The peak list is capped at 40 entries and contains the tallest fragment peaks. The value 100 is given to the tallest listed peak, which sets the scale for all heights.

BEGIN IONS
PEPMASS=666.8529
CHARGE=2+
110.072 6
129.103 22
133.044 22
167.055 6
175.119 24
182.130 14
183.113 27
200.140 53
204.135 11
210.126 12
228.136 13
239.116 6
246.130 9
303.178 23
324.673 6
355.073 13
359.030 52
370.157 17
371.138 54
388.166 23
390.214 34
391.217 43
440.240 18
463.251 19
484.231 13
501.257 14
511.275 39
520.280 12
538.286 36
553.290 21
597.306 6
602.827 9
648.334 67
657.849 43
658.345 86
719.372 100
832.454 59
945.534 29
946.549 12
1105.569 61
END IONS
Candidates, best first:
1) QVC[Carbamidomethyl]LLAHAHGAR [99%]
PTMs: carbamidomethylation on C3
Calculated mass: 1331.6881 Da
Precursor mass error: +2.4 ppm
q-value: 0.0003
Source protein: L-threonine aldolase (Tha1, Q6XPS7)
Species: Mus musculus
Order not shown by the fragments: G10-A11
Peak annotations:
m/z 175.119: y1
m/z 303.178: y3
m/z 440.240: y4
m/z 511.275: y5
m/z 648.334: y6
m/z 324.673: y6++
m/z 719.372: y7
m/z 832.454: y8
m/z 945.534: y9
m/z 1105.569: y10
m/z 553.290: y10++
m/z 602.827: y11++
m/z 228.136: b2
m/z 388.166: b3
m/z 501.257: b4
m/z 210.126: b2-H2O
m/z 370.157: b3-H2O
m/z 371.138: b3-NH3
m/z 484.231: b4-NH3
m/z 597.306: b5-NH3
m/z 200.140: a2
m/z 657.849: precursor-H2O++
m/z 658.345: precursor-NH3++
m/z 110.072: imm. H
m/z 133.044: imm. C(cam)
m/z 946.549: y9 13C

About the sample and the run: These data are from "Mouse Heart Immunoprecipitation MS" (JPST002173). The sample analysed here came from Mus musculus. The study asks how the chaperone HSC70 coordinates the COP9 signalosome and SCF ubiquitin ligase activities. Endogenous HSC70 was immunoprecipitated from unstressed mouse heart tissue, with non-specific rabbit IgG as the negative control, and the co-precipitated proteins were identified by mass spectrometry. Cleavage enzyme: trypsin. Instrument: Q Exactive.